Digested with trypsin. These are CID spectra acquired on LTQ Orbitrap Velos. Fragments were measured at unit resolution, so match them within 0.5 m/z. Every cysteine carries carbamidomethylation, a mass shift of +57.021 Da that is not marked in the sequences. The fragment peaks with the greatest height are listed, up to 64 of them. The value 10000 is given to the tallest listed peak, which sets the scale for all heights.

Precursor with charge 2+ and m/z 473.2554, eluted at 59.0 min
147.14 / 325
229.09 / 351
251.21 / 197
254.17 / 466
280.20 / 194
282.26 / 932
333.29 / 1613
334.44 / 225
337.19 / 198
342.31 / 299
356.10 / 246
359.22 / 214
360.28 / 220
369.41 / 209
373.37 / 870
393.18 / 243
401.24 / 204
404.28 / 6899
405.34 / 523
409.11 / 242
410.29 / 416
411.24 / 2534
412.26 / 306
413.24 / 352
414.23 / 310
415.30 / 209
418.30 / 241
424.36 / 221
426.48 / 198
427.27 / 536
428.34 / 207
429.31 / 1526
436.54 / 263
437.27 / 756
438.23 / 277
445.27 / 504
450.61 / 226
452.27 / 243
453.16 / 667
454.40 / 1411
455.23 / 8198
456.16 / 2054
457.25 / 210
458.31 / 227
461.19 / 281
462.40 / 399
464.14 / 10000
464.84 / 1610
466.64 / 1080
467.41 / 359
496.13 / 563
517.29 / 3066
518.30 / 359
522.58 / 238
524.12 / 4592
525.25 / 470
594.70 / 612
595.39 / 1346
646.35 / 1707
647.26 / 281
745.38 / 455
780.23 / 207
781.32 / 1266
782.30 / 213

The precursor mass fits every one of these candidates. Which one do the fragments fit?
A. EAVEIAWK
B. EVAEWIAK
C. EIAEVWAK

A = EAVEIAWK.

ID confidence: almost certain
Peak assignments: 464.14 = parent-H2O++; 404.28 = y3; 517.29 = y4; 411.24 = b4-H2O; 646.35 = y5; 333.29 = y2; 429.31 = b4; 595.39 = b6-H2O; 282.26 = b3-H2O; 373.37 = y6++; 405.34 = y3 M+1; 745.38 = y6; 518.30 = y4 M+1; 147.14 = y1; 412.26 = b4-H2O M+1; 647.26 = y5 M+1; 401.24 = a4